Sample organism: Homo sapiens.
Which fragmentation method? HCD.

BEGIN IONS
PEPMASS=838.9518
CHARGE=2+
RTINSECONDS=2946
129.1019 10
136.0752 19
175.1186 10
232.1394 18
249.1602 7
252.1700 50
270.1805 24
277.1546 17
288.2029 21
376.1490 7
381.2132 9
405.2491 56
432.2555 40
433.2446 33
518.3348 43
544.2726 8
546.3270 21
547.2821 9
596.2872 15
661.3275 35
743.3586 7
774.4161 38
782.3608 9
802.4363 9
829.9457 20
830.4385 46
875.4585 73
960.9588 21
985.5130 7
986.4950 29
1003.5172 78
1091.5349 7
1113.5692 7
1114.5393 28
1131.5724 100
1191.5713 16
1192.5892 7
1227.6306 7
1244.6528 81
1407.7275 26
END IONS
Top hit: RLYLQQTLNDTVGR
Match probability: 0.90
PTMs: none | Molecular formula: C72H121N23O23 | Theoretical neutral mass: 1675.9006 Da | Mass error: -6.9 ppm | Intensity explained: 65% | Bonds covered: 11 of 13 | Protein: Hypoxia-inducible factor 1-alpha inhibitor (HIF1AN, Q9NWT6) | Species: Homo sapiens | Measured neutral mass: 1675.889 Da | Order not shown by the fragments: R1-L2, T11-V12
Ions assigned:
136.0752 immonium Y
175.1186 y1
232.1394 y2
249.1602 internal-LY-CO
277.1546 internal-LY
432.2555 y4
547.2821 y5
661.3275 y6
774.4161 y7
829.9457 precursor-H2O^2
830.4385 precursor-NH3^2
875.4585 y8
985.5130 y9-H2O
986.4950 y9-NH3
1003.5172 y9
1113.5692 y10-H2O
1114.5393 y10-NH3
1131.5724 y10
1227.6306 b10-H2O
1244.6528 y11
1407.7275 y12